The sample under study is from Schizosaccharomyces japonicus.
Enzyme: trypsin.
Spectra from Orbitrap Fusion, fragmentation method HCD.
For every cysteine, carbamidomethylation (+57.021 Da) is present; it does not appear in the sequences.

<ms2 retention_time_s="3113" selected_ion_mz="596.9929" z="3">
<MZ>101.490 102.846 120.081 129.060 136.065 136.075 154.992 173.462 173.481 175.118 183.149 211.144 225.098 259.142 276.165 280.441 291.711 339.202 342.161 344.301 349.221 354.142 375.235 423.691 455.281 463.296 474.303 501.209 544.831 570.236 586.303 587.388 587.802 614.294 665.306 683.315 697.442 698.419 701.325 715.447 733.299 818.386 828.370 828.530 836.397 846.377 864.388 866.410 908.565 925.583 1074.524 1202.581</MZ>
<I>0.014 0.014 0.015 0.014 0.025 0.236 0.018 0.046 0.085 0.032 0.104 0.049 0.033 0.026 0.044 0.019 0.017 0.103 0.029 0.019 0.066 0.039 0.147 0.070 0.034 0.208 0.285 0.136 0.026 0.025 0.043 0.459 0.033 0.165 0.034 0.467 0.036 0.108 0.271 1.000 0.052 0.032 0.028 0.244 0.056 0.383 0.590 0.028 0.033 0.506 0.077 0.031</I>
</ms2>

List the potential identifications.
HSEFISYPIQLVVTR - 99%

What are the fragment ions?
| m/z | ion |
|---|---|
| 120.081 | imm. F |
| 136.075 | imm. Y |
| 175.118 | y1+ |
| 183.149 | int PI-CO |
| 211.144 | int PI |
| 225.098 | b2+ |
| 259.142 | y2-NH3+ |
| 276.165 | y2+ |
| 339.202 | int PIQ |
| 342.161 | b6-H2O++ |
| 349.221 | y6-H2O++ |
| 354.142 | b3+ |
| 375.235 | y3+ |
| 423.691 | b7-H2O++ |
| 463.296 | y8++ |
| 474.303 | y4+ |
| 501.209 | b4+ |
| 544.831 | y9++ |
| 587.388 | y5+ |
| 614.294 | b5+ |
| 683.315 | b6-H2O+ |
| 697.442 | y6-H2O+ |
| 698.419 | y6-NH3+ |
| 701.325 | b6+ |
| 715.447 | y6+ |
| 828.530 | y7+ |
| 836.397 | a7+ |
| 846.377 | b7-H2O+ |
| 864.388 | b7+ |
| 908.565 | y8-NH3+ |
| 925.583 | y8+ |
| 1074.524 | b9+ |
| 1202.581 | b10+ |

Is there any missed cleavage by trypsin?
Missed cleavages: none.